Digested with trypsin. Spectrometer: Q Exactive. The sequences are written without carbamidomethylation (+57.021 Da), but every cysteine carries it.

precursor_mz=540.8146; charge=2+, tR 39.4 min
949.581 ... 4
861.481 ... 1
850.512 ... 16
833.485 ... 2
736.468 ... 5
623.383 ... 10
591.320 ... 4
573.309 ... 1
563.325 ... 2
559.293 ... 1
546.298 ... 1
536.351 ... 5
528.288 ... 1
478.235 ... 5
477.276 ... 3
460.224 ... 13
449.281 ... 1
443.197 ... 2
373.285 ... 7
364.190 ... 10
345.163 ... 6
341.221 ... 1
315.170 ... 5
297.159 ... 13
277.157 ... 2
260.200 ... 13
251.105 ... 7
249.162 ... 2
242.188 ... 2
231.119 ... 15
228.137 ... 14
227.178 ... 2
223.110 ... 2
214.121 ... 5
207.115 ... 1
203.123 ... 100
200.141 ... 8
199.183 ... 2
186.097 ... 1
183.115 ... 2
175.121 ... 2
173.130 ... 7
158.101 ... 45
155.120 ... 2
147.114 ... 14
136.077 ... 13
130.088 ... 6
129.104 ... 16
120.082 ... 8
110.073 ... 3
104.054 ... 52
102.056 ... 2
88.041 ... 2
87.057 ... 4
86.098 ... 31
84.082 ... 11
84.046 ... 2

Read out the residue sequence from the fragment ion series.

The precursor's neutral mass is 1079.615 Da, given m/z 540.8146 and charge 2+.

Stepping through the y ions from the C-terminus, beginning from water plus a proton (19.018):
y1 147.114: +128.096 = K
y2 260.200: +113.086 = L/I
y3 373.285: +113.085 = L/I
y4 536.351: +163.066 = Y
y5 623.383: +87.032 = S
y6 736.468: +113.085 = L/I
y7 850.512: +114.044 = N
y8 949.581: +99.069 = V
From the last y ion up to MH+: 131.04 = M

b series, read from the N-terminus, beginning at a proton (1.007):
b2 231.119: +230.112 = possibly M + V
b3 345.163: +114.044 = N

The matching peptide is MVNLSYILK; 1079.605 Da is its calculated mass. Telling L from I takes more than these masses.

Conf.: 90%
Fragment assignments: {"203.123": "a2+", "104.054": "Imm-M", "86.098": "Imm-L/I", "850.512": "y7+", "129.104": "y1-H2O+", "231.119": "b2+", "147.114": "y1+", "228.137": "internal NL", "260.200": "y2+", "297.159": "internal NLS-H2O", "136.077": "Imm-Y", "84.082": "Imm-K-NH3", "364.190": "internal LSY", "623.383": "y5+", "200.141": "internal NL-CO", "251.105": "internal SY", "373.285": "y3+", "345.163": "b3+", "130.088": "y1-NH3+", "214.121": "internal VN", "536.351": "y4+", "315.170": "internal NLS", "736.468": "y6+", "478.235": "internal NLSY", "87.057": "Imm-N", "949.581": "y8+", "477.276": "internal LSYI", "833.485": "y7-NH3+", "277.157": "internal YI", "249.162": "internal YI-CO", "242.188": "y2-H2O+", "223.110": "internal SY-CO", "199.183": "internal IL-CO", "227.178": "internal IL"}